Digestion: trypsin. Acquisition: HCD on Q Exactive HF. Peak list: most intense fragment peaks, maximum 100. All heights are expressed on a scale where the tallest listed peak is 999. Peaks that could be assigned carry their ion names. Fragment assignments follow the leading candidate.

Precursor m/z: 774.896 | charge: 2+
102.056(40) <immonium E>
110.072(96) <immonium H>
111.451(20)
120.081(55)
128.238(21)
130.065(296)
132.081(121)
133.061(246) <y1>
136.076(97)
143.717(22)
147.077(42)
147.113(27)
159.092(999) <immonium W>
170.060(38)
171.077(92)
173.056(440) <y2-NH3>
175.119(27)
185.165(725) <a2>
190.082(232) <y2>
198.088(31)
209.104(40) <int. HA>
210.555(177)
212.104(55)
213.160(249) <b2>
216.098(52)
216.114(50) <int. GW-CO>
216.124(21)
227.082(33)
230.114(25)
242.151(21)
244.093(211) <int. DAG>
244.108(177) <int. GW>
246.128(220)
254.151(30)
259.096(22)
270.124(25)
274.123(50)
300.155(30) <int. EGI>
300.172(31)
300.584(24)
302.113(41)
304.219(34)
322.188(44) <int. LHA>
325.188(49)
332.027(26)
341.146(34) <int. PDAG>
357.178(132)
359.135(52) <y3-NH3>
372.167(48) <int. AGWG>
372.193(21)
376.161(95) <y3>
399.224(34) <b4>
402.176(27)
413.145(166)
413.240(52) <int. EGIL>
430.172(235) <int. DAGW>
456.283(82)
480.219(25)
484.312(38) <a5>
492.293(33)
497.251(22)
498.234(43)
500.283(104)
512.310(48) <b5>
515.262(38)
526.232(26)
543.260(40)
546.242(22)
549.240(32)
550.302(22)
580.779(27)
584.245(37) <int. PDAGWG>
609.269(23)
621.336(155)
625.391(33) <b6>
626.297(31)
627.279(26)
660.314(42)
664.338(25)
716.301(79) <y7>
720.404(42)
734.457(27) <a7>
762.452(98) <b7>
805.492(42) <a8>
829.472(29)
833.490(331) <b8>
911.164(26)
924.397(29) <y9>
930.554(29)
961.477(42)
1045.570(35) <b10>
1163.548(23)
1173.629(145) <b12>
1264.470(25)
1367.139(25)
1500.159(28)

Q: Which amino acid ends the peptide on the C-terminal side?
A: It is asparagine (N).

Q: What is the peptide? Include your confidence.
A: {"LVEGILHAPDAGWGN": "near certain, 99%"}